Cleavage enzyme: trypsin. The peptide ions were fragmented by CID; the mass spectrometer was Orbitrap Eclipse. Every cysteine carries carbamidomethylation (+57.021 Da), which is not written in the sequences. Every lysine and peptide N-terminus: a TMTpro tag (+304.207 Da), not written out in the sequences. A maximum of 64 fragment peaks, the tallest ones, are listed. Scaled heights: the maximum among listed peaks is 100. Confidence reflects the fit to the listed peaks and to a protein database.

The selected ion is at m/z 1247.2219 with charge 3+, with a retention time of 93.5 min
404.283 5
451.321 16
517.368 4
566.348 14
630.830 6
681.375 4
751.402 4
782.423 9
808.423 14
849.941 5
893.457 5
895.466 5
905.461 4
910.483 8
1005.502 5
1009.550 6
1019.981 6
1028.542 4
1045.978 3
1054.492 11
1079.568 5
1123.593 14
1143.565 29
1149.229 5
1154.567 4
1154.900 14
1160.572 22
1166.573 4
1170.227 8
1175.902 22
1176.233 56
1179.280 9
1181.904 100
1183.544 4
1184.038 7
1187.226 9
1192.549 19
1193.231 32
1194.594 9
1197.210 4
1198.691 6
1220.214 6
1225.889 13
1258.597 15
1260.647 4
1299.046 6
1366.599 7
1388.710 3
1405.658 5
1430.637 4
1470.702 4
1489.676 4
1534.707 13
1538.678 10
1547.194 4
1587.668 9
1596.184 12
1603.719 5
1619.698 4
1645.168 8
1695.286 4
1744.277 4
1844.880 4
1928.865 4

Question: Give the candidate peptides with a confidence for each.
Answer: VISNM(ox)YDDFES(ph)NQT(ph)NIQHNVQTDDK (0.99)

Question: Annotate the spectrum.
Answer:
b1: 404.28
y1: 451.32
b2: 517.37
y2: 566.35
y8++: 630.83
y3: 681.38
y10++: 751.40
y4: 782.42
y11++: 808.42
y12-H3PO4++: 849.94
y5-NH3: 893.46
y5: 910.48
y6: 1009.55
y14++: 1019.98
b6: 1028.54
y15-H3PO4++: 1054.49
b7-CH4SO: 1079.57
y7: 1123.59
b7: 1143.57
y17-H3PO4++: 1192.55
b8-CH4SO: 1194.59
p-CH4SO+++: 1225.89
b8: 1258.60
y8: 1260.65
y18++: 1299.05
b20-H3PO4++: 1366.60
y9: 1388.71
b9: 1405.66
b21-H3PO4++: 1430.64
b10-CH4SO: 1470.70
b10: 1534.71
b23-H3PO4++: 1538.68
b23++: 1587.67
b24-H3PO4++: 1596.18
b11-H3PO4: 1603.72
y24-H3PO4++: 1619.70
b24++: 1645.17